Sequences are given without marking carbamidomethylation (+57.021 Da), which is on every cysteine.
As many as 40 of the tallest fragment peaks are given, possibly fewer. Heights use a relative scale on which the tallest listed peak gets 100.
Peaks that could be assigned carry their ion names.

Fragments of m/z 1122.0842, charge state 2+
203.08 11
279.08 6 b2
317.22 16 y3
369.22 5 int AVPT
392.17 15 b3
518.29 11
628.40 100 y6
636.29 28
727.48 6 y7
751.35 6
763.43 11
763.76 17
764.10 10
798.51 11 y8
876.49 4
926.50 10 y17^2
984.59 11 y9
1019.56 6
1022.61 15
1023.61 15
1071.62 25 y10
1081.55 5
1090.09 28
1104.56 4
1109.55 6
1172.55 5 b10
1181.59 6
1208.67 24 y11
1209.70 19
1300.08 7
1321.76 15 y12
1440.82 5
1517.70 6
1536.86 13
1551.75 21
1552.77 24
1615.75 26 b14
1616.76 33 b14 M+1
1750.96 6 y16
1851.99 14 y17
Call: M(+15.99)MITSQDVLHSWAVPTLGLK
Estimated confidence: weak
Other possibilities: MM(+15.99)ITSQDVLHSWAVPTLGLK (weak)
Same sequence; the site is what is uncertain.
Source protein: Cytochrome c oxidase subunit 2 (MT-CO2, P00403); Protein positions: 152-171

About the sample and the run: The sample is from Homo sapiens. Sample details: strain: U2OS; treatment: hydroxyurea; time: 24 h; extract: His10-SUMO-2 conjugate purification (denaturing). Cleaved with trypsin. Fragmentation type: HCD.